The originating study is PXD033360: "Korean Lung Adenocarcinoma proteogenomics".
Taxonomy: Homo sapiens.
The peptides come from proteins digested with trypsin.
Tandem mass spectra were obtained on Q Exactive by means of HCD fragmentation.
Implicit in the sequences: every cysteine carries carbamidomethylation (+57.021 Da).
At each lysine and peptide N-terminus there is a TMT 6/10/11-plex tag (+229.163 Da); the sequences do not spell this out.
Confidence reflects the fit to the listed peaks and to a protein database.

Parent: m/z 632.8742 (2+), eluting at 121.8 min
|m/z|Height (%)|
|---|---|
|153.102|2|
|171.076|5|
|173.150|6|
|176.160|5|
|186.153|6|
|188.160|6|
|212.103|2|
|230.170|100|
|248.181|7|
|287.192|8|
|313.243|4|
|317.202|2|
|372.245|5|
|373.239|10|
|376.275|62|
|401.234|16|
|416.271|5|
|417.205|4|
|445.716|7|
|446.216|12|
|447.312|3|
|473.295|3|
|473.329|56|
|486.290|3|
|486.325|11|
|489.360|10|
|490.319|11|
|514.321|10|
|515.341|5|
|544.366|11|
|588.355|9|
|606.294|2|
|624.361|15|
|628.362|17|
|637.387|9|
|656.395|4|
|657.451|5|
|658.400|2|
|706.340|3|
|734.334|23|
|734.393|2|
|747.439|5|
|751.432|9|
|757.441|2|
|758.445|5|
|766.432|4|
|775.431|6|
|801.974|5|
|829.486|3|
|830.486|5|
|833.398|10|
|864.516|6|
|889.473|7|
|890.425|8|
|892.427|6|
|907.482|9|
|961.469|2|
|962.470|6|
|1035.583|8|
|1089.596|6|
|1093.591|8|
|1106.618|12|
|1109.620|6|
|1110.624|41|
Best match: GNLNFNK
Probability correct: 99%
PTMs: only the fixed ones
Calculated monoisotopic mass: 1263.7341 Da
Precursor mass error: -0.2 ppm
Organism: Homo sapiens
Order taken from the database: none
Marked peaks: 376.275 y1, 490.319 y2, 637.387 y3, 751.432 y4, 864.516 y5, 287.192 b1, 401.234 b2, 514.321 b3, 628.362 b4, 775.431 b5, 889.473 b6, 473.295 y2-NH3, 373.239 a2, 486.325 a3, 747.439 a5, 624.361 prec-NH3 2+, 230.170 tag ion